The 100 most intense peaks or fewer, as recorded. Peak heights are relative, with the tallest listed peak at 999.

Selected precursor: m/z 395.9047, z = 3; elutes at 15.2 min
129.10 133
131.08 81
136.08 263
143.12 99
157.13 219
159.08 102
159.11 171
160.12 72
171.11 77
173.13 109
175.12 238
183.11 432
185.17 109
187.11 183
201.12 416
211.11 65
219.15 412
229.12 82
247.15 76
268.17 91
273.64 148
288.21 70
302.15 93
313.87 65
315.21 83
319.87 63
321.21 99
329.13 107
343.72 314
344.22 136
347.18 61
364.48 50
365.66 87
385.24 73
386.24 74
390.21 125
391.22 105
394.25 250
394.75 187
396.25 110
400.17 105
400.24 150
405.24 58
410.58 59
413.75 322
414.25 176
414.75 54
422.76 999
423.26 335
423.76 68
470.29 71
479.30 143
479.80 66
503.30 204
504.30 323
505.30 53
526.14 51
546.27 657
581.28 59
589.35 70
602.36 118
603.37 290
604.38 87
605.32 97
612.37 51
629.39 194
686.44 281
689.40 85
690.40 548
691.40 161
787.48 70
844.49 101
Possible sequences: {"EVIGTGGK(cam)VIR": 0.70}
Measured neutral mass: 1184.692 Da
Identified fragments: 175.12 = y1, 201.12 = a2, 211.11 = b2-H2O, 229.12 = b2, 288.21 = y2, 315.21 = y5++, 343.72 = y6++, 344.22 = y6++ isotope, 385.24 = y7-H2O++, 394.25 = y7++, 394.75 = y7++ isotope, 413.75 = y8-H2O++, 414.25 = y8-H2O++ isotope, 414.75 = y8-H2O++ 2nd isotope, 422.76 = y8++, 423.26 = y8++ isotope, 423.76 = y8++ 2nd isotope, 470.29 = y9-H2O++, 479.30 = y9++, 479.80 = y9++ isotope, 686.44 = y6, 787.48 = y7

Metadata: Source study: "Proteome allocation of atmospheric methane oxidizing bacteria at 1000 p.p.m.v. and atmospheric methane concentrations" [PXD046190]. Organisms in this study: Methylocystis rosea SV97 and Methylocapsa palsarum. Sample details: strain: MG08; material: cells from filter culture. Protease for the digest: trypsin. Acquired on Orbitrap Exploris 480 with HCD.